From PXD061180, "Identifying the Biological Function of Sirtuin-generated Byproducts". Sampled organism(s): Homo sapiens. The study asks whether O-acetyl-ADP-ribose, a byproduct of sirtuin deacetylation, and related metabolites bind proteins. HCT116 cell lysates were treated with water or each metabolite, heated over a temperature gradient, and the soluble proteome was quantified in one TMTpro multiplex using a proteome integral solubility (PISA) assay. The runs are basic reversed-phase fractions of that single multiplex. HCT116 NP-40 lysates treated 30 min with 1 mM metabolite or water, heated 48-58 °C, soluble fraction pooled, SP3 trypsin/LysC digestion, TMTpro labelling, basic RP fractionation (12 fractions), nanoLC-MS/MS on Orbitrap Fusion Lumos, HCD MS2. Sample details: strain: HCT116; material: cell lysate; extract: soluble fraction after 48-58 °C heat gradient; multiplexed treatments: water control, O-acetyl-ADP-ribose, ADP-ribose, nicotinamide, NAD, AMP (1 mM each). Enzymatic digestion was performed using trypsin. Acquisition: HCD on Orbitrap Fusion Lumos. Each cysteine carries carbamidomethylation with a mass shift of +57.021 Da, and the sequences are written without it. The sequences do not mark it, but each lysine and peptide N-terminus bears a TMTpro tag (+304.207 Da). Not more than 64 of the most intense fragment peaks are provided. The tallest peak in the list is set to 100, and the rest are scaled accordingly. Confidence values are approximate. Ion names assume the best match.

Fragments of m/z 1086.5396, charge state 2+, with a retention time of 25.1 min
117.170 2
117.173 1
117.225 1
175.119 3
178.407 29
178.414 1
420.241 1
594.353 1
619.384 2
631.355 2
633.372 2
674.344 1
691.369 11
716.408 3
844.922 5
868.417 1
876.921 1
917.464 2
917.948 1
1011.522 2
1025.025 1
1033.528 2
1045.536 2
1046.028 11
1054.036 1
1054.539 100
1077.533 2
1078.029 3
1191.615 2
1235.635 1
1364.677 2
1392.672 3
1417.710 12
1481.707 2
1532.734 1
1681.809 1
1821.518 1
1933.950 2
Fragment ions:
y1 +R: 175.119
y5: 633.372
y12: 1481.707
y14++ +RD: 876.921
b1 +D: 420.241
b3 +RD: 691.369
b5 +PE: 917.464
b9: 1392.672
y6-CH4SO: 716.408
y10-CH4SO: 1191.615
y12-CH4SO: 1417.710
y13-CH4SO: 1532.734
y14-CH4SO++: 844.922
b3-NH3: 674.344
b14-CH4SO: 1933.950
a9: 1364.677
parent-CH4SO++: 1054.539
parent-H2O++: 1077.533
parent-NH3++: 1078.029
Putative peptide: DRDPEAQFEM[Oxidation]PYVVR (confidence 90%)
PTMs: oxidation on M10
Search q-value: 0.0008
Precursor neutral mass: 2171.065 Da